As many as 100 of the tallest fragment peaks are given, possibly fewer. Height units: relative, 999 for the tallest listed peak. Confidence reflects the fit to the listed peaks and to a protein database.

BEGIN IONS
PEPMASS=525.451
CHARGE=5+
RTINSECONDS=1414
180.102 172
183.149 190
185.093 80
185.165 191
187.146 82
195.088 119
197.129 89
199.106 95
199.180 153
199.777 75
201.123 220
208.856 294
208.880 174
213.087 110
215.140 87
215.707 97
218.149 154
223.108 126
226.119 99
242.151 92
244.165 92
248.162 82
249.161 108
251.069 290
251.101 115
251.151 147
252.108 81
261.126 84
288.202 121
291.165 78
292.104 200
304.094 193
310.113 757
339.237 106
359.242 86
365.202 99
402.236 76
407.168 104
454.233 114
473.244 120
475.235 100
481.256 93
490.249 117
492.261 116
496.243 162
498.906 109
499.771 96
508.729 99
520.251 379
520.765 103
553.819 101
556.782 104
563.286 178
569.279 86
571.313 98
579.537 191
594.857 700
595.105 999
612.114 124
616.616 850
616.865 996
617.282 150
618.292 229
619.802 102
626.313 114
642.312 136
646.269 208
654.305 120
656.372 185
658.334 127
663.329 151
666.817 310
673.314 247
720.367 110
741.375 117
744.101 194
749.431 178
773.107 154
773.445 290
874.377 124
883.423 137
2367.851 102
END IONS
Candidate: HGDPLKVEDVNKFDQM[+15.9949]HYYGSK [90%]
PTMs: oxidation on M16
Elemental formula: C116H171N31O37S
Calculated mass: 2622.2173 Da
Share of listed intensity explained: 17%
Bond coverage: 10 of 21
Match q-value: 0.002
Neutral mass: 2622.219 Da
Residues whose order the peaks leave open: H1-G2, K6-E8, V10-K12, F13-H17, G20-K22
Matched peaks:
mz,ion
195.088,b2
291.165,y3
292.104,b3-H2O
310.113,b3
365.202,b7-H2O++
407.168,b4
454.233,y4
496.243,b9++
520.251,b5
617.282,y5
646.269,y10++
658.334,b12-NH3++
874.377,y14++

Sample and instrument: The sample is from Pocillopora acuta. Recorded for this sample: material: whole larvae (pool of 10); time: stage 4 settler. The protein sample was treated with trypsin for digestion. Fragment spectra were generated by HCD and measured on Q Exactive HF.